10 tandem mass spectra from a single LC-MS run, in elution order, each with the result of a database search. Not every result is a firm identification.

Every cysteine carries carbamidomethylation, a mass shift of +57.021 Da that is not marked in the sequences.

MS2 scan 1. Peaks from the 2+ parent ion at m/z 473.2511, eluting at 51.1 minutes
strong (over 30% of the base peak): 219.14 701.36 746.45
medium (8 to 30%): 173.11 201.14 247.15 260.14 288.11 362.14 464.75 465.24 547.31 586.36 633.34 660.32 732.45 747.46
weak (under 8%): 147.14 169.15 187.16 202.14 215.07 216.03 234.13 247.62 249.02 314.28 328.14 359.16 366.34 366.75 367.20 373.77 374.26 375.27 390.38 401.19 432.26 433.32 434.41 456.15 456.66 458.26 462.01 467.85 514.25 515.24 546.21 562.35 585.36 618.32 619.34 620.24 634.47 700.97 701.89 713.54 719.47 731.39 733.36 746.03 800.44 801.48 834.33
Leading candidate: VDLGEGSLR
Certainty: 90%
Other contenders: -
Monoisotopic mass: 944.4927 Da; Taxon: Prymnesium parvum; Order not shown by the fragments: V1-D2, G4-E5, G6-S7, L8-R9
Annotation: y(2) = 288.11 | y(4) = 432.26 | y(6) = 618.32 | y(7) = 731.39 | b(2) = 215.07 | b(3) = 328.14 | b(5) = 514.25 | a(2) = 187.16

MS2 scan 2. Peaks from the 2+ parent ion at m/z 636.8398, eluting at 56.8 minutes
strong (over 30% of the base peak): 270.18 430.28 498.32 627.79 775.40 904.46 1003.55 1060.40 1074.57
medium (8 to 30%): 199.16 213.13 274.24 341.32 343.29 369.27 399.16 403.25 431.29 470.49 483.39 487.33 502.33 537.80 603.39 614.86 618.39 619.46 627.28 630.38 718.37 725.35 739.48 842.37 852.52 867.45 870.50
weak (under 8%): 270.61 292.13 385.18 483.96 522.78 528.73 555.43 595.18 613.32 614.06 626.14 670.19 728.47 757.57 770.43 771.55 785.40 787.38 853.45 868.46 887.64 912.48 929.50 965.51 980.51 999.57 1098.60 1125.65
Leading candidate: VVAVEGDTVEVR
Certainty: 99%
Other contenders: -
Monoisotopic mass: 1271.6721 Da; Taxon: Prymnesium parvum; Order not shown by the fragments: none
Annotation: y(2) = 274.24 | y(3) = 403.25 | y(4) = 502.33 | y(5) = 603.39 | y(6) = 718.37 | y(7) = 775.40 | y(8) = 904.46 | y(9) = 1003.55 | y(10) = 1074.57 | y(10) 2+ = 537.80 | b(2) = 199.16 | b(3) = 270.18 | b(4) = 369.27 | b(5) = 498.32 | b(6) = 555.43 | b(8) = 771.55 | b(9) = 870.50 | b(10) = 999.57 | b(11) = 1098.60 | y(3)-H2O = 385.18 | b(9)-H2O = 852.52 | a(4) = 341.32 | precursor-H2O 2+ = 627.79 | b(9)-H2O isotope = 853.45

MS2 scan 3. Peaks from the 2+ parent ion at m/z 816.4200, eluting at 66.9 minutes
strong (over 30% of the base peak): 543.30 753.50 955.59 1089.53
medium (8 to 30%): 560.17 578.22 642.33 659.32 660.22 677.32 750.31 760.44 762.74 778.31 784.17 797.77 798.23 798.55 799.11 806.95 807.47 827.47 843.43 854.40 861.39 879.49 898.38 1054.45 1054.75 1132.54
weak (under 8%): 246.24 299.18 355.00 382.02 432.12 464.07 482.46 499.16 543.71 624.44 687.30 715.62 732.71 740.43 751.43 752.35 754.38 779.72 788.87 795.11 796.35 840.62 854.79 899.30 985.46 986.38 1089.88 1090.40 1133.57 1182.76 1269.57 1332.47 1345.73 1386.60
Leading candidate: GAGTYQVTTPLPAEAR
Certainty: 99%
Other contenders: -
Monoisotopic mass: 1630.8315 Da; Taxon: Prymnesium parvum; Order not shown by the fragments: G1-T4, P10-L11, P12-E14, A15-R16
Annotation: y(2) = 246.24 | y(5) = 543.30 | y(7) = 753.50 | y(8) = 854.40 | y(9) = 955.59 | y(10) = 1054.75 | y(11) = 1182.76 | y(12) = 1345.73 | b(6) = 578.22 | b(7) = 677.32 | b(8) = 778.31 | b(9) = 879.49 | b(11) = 1089.53 | b(14) = 1386.60 | b(5)-H2O = 432.12 | b(6)-H2O = 560.17 | b(7)-H2O = 659.32 | b(8)-H2O = 760.44 | b(9)-H2O = 861.39 | a(8) = 750.31 | precursor-H2O 2+ = 807.47 | y(7) isotope = 754.38

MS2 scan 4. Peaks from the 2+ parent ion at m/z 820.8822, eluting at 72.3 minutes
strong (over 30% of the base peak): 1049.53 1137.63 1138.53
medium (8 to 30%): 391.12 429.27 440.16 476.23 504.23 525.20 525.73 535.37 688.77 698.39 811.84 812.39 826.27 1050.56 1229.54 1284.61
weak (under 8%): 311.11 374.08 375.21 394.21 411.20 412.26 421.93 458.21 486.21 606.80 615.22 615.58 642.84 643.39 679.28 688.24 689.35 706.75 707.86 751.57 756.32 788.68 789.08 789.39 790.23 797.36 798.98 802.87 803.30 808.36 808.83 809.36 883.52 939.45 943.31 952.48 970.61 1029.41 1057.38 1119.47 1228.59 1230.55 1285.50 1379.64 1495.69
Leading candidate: IDGAM[+15.9949]PTIQYCLDK
Certainty: 99%
Other contenders: -
Monoisotopic mass: 1639.7586 Da; Taxon: Prymnesium parvum; Order not shown by the fragments: I1-A4, P6-T7, D13-K14
Annotation: y(3) = 375.21 | y(4) = 535.37 | y(5) = 698.39 | y(6) = 826.27 | y(7) = 939.45 | y(9) = 1137.63 | y(10) = 1284.61 | y(10) 2+ = 642.84 | b(5) = 504.23 | b(12) = 1379.64 | y(6)-H2O = 808.36 | y(6)-NH3 = 809.36 | b(5)-H2O = 486.21 | b(8)-H2O = 797.36 | a(5) = 476.23 | precursor-H2O 2+ = 811.84 | y(9) isotope = 1138.53 | y(10) isotope = 1285.50

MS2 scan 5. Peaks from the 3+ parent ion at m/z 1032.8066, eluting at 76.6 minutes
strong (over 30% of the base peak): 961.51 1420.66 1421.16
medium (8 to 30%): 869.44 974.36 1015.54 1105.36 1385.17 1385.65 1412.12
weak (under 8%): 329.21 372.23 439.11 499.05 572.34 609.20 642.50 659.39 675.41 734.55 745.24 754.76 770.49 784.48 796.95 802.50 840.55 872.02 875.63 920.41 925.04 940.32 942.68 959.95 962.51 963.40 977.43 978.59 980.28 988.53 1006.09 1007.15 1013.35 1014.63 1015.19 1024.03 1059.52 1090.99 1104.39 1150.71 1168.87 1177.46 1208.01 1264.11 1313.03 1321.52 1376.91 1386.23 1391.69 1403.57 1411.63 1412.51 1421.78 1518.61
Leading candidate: LVEEIVRPEQGEQEDSEAAADGTADGAAPAA
Certainty: 60%
Other contenders: -
Annotation: y(4) = 329.21 | y(7) = 572.34 | b(20) 2+ = 1090.99 | b(28)-NH3 2+ = 1412.12

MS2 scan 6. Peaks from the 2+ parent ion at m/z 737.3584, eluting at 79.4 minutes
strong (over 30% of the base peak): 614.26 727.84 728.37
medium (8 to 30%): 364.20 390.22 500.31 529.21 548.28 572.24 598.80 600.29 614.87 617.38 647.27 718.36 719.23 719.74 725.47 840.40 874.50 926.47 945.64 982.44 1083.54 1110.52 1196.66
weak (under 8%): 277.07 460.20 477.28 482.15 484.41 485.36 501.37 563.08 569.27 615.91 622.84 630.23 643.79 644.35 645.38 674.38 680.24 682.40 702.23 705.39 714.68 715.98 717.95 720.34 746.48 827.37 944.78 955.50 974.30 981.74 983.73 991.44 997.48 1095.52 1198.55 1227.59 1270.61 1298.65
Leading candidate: DMPNAAQVVAICGK
Certainty: 99%
Other contenders: -
Monoisotopic mass: 1472.7116 Da; Taxon: Prymnesium parvum; Order not shown by the fragments: D1-M2, P3-A5, G13-K14
Annotation: y(3) = 364.20 | y(4) = 477.28 | y(5) = 548.28 | y(6) = 647.27 | y(7) = 746.48 | y(8) = 874.50 | y(9) = 945.64 | y(12) = 1227.59 | y(12) 2+ = 614.26 | b(5) = 529.21 | b(6) = 600.29 | b(8) = 827.37 | b(9) = 926.47 | b(10) = 997.48 | b(11) = 1110.52 | b(12) = 1270.61 | y(4)-NH3 = 460.20 | a(6) = 572.24 | precursor-H2O 2+ = 728.37

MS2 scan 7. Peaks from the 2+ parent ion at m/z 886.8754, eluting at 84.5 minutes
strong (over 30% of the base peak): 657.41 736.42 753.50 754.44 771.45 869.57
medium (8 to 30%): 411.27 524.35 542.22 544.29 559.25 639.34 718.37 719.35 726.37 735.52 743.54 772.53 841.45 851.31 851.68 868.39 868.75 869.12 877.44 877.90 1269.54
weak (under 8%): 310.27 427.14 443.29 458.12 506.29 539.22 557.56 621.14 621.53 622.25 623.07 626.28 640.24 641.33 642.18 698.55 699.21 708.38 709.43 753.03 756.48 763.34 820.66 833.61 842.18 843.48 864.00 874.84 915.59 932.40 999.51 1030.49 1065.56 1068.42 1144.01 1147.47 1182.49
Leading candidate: GYDPASNGGISFDDAMR
Certainty: 90%
Other contenders: -
Monoisotopic mass: 1771.7472 Da; Taxon: Prymnesium parvum; Order not shown by the fragments: G1-D3, P4-A5, G9-I10, F12-R17
Annotation: y(6) = 754.44 | y(7) = 841.45 | y(9) 2+ = 506.29 | y(10) = 1068.42 | y(11) = 1182.49 | y(12) = 1269.54 | y(14) 2+ = 719.35 | b(10) = 932.40 | precursor-H2O 2+ = 877.90

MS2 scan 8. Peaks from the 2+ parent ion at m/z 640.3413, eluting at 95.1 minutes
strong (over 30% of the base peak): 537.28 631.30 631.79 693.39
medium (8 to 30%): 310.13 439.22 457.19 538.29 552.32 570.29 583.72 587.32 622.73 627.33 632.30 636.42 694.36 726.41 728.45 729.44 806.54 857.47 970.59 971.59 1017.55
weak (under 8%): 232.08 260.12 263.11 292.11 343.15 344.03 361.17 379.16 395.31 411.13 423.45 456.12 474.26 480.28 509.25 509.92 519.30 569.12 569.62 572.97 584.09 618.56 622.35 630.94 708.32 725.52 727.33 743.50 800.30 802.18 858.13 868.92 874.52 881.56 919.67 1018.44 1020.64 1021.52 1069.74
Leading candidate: QMTILGVGTFGR
Certainty: 99%
Other contenders: -
Monoisotopic mass: 1278.6754 Da; Taxon: Prymnesium parvum; Order not shown by the fragments: Q1-M2, F10-R12
Annotation: y(3) = 379.16 | y(4) = 480.28 | y(5) = 537.28 | y(6) = 636.42 | y(7) = 693.39 | y(8) = 806.54 | y(9) = 919.67 | y(10) = 1020.64 | b(2) = 260.12 | b(4) = 474.26 | b(5) = 587.32 | b(7) = 743.50 | y(5)-H2O = 519.30 | b(3)-H2O = 343.15 | b(4)-NH3 = 457.19 | b(5)-NH3 = 570.29 | b(6)-NH3 = 627.33 | b(7)-H2O = 725.52 | b(7)-NH3 = 726.41 | precursor-H2O 2+ = 631.30 | y(5) isotope = 538.29 | y(7) isotope = 694.36 | b(7)-NH3 isotope = 727.33 | y(10) isotope = 1021.52

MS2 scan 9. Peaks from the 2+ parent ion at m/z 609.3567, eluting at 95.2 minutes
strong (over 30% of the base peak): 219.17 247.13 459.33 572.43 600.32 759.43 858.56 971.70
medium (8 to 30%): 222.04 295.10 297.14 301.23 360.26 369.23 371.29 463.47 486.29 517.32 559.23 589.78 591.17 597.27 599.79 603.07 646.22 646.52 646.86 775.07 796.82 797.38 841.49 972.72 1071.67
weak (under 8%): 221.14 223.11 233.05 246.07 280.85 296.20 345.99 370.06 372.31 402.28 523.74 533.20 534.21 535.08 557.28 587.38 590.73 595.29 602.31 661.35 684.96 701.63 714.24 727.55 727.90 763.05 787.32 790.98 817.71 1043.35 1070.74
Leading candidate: FVLVLEDGVVK
Certainty: 99%
Other contenders: -
Monoisotopic mass: 1216.7067 Da; Taxon: Prymnesium parvum; Order not shown by the fragments: G8-V9
Annotation: y(2) = 246.07 | y(4) = 402.28 | y(5) = 517.32 | y(6) = 646.52 | y(7) = 759.43 | y(8) = 858.56 | y(9) = 971.70 | y(9) 2+ = 486.29 | y(10) = 1070.74 | b(2) = 247.13 | b(3) = 360.26 | b(4) = 459.33 | b(5) = 572.43 | b(10) = 1071.67 | y(7)-H2O 2+ = 371.29 | y(8)-NH3 = 841.49 | a(2) = 219.17 | precursor-H2O 2+ = 600.32 | y(9) isotope = 972.72

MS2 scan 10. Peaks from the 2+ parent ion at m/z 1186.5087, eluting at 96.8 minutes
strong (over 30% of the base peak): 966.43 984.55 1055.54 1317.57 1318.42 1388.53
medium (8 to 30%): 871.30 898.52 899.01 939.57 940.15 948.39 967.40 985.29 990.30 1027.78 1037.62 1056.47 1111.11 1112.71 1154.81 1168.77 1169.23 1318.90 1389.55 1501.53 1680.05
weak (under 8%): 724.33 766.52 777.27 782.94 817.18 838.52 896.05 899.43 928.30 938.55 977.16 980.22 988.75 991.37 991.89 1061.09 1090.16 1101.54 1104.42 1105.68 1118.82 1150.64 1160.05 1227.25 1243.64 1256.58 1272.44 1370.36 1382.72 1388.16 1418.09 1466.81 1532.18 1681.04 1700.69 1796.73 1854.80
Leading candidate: IFEEGPPTIAPDDTFCEM[+15.9949]MR
Certainty: 45%
Other contenders: IFEEGPPTIAPDDTFCEMM[+15.9949]R, probability 40%
Taxon: Prymnesium parvum
Annotation for the first candidate: y(7) = 990.30 | y(10) = 1317.57 | y(11) = 1388.53 | y(12) = 1501.53 | y(15) = 1796.73 | y(15) 2+ = 899.01 | y(17) 2+ = 991.89 | b(9) = 984.55 | b(10) = 1055.54 | b(13) = 1382.72 | y(5)-H2O = 724.33 | b(9)-H2O = 966.43 | b(10)-H2O = 1037.62 | b(8) or y(6)-H2O = 871.30 | b(9)-H2O isotope = 967.40 | y(7) isotope = 991.37 | b(10) isotope = 1056.47 | y(10) isotope = 1318.42 | y(11) isotope = 1389.55

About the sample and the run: The sample was prepared from Prymnesium parvum. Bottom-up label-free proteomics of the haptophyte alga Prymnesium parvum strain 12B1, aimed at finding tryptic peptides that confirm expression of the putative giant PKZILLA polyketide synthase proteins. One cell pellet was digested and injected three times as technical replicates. The sample: strain: 12B1; material: lyophilized cell pellet; extract: tryptic peptides (urea/SDS lysate). The proteins were cleaved with trypsin. Fragment spectra were generated by CID and measured on Orbitrap Fusion. Fragment m/z values are accurate only to about 0.5.